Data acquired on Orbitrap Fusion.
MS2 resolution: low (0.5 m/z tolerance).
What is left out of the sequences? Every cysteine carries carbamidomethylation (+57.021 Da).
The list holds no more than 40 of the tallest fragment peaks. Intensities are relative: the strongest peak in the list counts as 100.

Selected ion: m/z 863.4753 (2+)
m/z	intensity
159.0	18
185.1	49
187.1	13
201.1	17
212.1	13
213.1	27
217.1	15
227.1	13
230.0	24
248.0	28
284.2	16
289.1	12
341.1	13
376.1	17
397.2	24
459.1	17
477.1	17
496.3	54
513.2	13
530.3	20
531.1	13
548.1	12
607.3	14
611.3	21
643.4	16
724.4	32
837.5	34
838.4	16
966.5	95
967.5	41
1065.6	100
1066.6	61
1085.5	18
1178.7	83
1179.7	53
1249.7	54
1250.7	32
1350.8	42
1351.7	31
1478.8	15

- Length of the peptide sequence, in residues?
  Peptide length = 15 residues.

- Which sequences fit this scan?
  SCQTALVEILDVIVR(+10)
ID confidence: secure

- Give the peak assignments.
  {"y1": 185.1, "y2": 284.2, "y3": 397.2, "y4": 496.3, "y5": 611.3, "y6": 724.4, "y7": 837.5, "y8": 966.5, "y9": 1065.6, "y10": 1178.7, "y11": 1249.7, "y12": 1350.8, "y13": 1478.8, "b2": 248.0, "b3": 376.1, "b4": 477.1, "b5": 548.1, "b2-H2O": 230.0, "b4-H2O": 459.1, "b5-H2O": 530.3, "b6-H2O": 643.4, "y7 M+1": 838.4, "y8 M+1": 967.5, "y9 M+1": 1066.6, "y10 M+1": 1179.7, "y11 M+1": 1250.7, "y12 M+1": 1351.7}

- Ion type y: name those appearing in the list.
  y1, y2, y3, y4, y5, y6, y7, y8, y9, y10, y11, y12 and y13.

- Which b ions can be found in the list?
  b2, b3, b4 and b5.

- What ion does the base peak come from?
  The ion y9 gives the peak at m/z 1065.6; it corresponds to the last 9 residues (VEILDVIVR), charge 1+.